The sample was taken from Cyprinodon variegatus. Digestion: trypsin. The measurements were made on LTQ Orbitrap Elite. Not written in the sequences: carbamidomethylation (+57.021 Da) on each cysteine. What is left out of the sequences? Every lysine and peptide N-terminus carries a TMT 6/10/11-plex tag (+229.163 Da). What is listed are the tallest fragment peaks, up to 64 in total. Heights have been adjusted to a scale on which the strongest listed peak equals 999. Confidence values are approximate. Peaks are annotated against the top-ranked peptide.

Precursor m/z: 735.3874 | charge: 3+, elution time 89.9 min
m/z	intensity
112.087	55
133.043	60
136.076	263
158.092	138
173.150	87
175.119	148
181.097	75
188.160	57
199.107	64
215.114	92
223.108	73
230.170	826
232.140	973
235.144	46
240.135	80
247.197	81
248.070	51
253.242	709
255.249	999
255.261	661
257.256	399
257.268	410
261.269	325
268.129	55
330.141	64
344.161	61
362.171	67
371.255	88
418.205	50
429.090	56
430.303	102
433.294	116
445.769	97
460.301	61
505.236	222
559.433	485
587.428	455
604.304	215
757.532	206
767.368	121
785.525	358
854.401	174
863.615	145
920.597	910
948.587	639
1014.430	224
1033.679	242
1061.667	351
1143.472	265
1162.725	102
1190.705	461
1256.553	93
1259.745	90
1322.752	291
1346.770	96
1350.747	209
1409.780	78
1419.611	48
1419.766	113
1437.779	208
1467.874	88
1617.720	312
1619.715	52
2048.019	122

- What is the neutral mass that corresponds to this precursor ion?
  2203.140 Da [(m/z − 1.00728) × 3].

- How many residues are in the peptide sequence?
  Peptide length = 15 residues.

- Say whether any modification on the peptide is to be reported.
  None to report.

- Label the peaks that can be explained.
  232.140 [y2], 920.597 [a4], 230.170 [tag ion], 948.587 [b4], 559.433 [a1], 1190.705 [b6], 587.428 [b1], 785.525 [b3], 1061.667 [b5], 1617.720 [y14], 1322.752 [a7], 1143.472 [y10], 136.076 [imm(Y)], 1033.679 [a5], 1014.430 [y9], 505.236 [y5], 604.304 [y6], 1350.747 [b7], 1437.779 [b8], 757.532 [a3], 854.401 [y8], 175.119 [y1], 158.092 [y1-17], 767.368 [y7], 1419.766 [b8-18], 1162.725 [a6], 1256.553 [y11], 215.114 [y2-17], 1409.780 [a8], 181.097 [int(PT-18)], 362.171 [int(PTY)], 330.141 [y3-17], 199.107 [int(PT)], 344.161 [int(PTY-18)], 133.043 [imm(C(cam))], 112.087 [imm(R-17)], 248.070 [int(CS)], 418.205 [y4], 1419.611 [y12]

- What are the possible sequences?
  KPTYIECSYVSADGR
P(correct): 99%

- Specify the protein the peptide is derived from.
  7-dehydrocholesterol reductase (A0A3Q2CTS2), residues 369 to 383 (not unique: other genes encoding it, 1).

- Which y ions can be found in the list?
  y1, y2, y4, y5, y6, y7, y8, y9, y10, y11, y12 and y14.

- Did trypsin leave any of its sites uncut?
  Missed cleavages: none.

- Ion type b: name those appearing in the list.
  b1, b3, b4, b5, b6, b7 and b8.